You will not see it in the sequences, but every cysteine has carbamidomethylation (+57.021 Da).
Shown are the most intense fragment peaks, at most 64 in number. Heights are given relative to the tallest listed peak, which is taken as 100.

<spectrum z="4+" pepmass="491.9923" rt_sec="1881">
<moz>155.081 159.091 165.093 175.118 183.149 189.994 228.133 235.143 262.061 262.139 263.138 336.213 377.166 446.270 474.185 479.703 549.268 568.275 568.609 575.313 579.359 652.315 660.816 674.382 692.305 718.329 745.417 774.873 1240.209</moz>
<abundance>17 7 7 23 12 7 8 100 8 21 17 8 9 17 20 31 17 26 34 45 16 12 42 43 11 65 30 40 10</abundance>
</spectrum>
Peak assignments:
a2 235.143
y13²⁺ 718.329
y5 575.313
y6 674.382
y12²⁺ 660.816
y14²⁺ 774.873
y16³⁺ M+1 568.609
y7 745.417
y16³⁺ 568.275
y1 175.118
internal GP 155.081
y4 446.270
b2 263.138
y15³⁺ 549.268
Top hit: YVGPIDGHDEHAVESALR, probability 0.99
Elemental formula: C85H129N25O29 | Theoretical neutral mass: 1963.9388 Da | Precursor mass error: +0.7 ppm | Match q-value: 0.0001 | Organism: Mycolicibacterium smegmatis

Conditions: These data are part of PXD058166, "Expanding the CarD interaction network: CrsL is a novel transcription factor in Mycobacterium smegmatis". The biological material was derived from Mycolicibacterium smegmatis. Anti-FLAG M2 resin immunoprecipitation from lysates, elution with 3x FLAG peptide, tryptic digestion; nanoLC on Acclaim PepMap100 50 cm column coupled to Orbitrap Fusion Lumos, label-free. Recorded for this sample: material: cells; genotype: ApeB-FLAG; treatment: anhydrotetracycline induction; dose: 10 ng/mL anhydrotetracycline; time: stationary phase (24 h); medium: Middlebrook 7H9 with 0.2% glycerol and 0.05% Tween 80; extract: anti-FLAG immunoprecipitation eluate. enzyme=trypsin. For these measurements the instrument was Orbitrap Fusion Lumos and fragmentation was done by HCD.